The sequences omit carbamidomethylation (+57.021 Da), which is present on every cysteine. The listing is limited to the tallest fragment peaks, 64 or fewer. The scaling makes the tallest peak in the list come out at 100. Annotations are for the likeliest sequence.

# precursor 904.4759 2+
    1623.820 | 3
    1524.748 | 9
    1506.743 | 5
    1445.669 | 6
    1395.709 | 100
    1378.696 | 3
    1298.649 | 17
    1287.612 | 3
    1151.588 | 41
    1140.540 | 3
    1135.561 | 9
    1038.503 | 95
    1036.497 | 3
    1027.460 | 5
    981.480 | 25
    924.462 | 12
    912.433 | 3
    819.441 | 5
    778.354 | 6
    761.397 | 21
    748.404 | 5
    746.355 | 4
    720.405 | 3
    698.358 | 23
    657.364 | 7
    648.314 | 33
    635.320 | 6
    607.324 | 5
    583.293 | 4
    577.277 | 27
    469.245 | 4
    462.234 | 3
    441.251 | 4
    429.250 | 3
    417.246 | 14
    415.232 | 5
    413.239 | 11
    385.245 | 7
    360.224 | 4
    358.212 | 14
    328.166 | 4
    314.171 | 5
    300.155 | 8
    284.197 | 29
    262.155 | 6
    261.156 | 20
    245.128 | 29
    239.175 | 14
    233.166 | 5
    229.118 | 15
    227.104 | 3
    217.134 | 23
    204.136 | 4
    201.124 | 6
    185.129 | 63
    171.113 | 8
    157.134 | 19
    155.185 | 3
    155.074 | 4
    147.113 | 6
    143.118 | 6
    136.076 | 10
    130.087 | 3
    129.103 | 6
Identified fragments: 129.103 (y(1)-H2O); 130.087 (y(1)-NH3); 136.076 (Y immonium); 143.118 (AV-CO internal); 147.113 (y(1)); 157.134 (a(2)); 171.113 (AV internal); 185.129 (b(2)); 201.124 (VE-CO internal); 204.136 (y(2)); 217.134 (PF-CO internal); 227.104 (EP internal); 229.118 (VE internal); 245.128 (PF internal); 261.156 (y(3)); 284.197 (b(3)); 300.155 (AVE internal); 358.212 (PFL internal); 360.224 (y(4)); 385.245 (a(4)); 413.239 (b(4)); 415.232 (PFLG internal); 417.246 (y(5)); 577.277 (y(6)); 635.320 (PFLGGY internal); 648.314 (y(7)); 657.364 (b(6)); 698.358 (y(14)^2); 761.397 (y(8)); 924.462 (y(9)); 981.480 (y(10)); 1038.503 (y(11)); 1151.588 (y(12)); 1298.649 (y(13)); 1395.709 (y(14)); 1506.743 (y(15)-H2O); 1524.748 (y(15)); 1623.820 (y(16))
Interpretation: IAVEPFLGGYLACGVGGK, probability 99%
Mods: only the fixed ones
Calculated monoisotopic mass: 1806.9338 Da
Bonds covered: 16 of 17
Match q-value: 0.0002
Protein: Outer membrane protein beta-barrel domain-containing protein (PBR_0546, D8DZT1)
Location: 146-163
Organism: Segatella baroniae

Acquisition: Sample origin: Segatella baroniae B14. Conditions of this sample: strain: B14; material: cells; medium: M2-B. Digestion was done with trypsin. The fragmentation method was HCD, and the measurements were made on Q Exactive HF.